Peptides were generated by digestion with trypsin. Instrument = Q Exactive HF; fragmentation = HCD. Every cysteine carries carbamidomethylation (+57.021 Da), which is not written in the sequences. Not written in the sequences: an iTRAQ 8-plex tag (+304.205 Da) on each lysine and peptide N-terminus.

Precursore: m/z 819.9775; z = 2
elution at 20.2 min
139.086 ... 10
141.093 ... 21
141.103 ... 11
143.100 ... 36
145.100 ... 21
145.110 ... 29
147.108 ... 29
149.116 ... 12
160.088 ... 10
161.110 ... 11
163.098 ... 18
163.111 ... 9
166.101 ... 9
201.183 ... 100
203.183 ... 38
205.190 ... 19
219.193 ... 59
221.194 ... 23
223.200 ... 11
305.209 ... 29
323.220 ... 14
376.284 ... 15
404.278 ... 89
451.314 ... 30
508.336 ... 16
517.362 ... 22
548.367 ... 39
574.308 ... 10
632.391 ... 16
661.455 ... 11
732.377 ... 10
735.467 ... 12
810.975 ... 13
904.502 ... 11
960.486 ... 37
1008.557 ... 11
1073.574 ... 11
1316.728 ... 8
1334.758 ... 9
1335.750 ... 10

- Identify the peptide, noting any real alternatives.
  * VINSADVQGK (high)

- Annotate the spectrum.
  305.209	whole tag
376.284	a1
404.278	b1
451.314	y1
508.336	y2
517.362	b2
735.467	y4
810.975	p-H2O 2+
904.502	b6
1008.557	y7

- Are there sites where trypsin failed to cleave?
  Zero.

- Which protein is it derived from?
  Allophycocyanin beta subunit (apcB, B0JRU8), residues 8 to 17.

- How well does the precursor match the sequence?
  Theory gives m/z 819.9854; the error is then -9.6 ppm.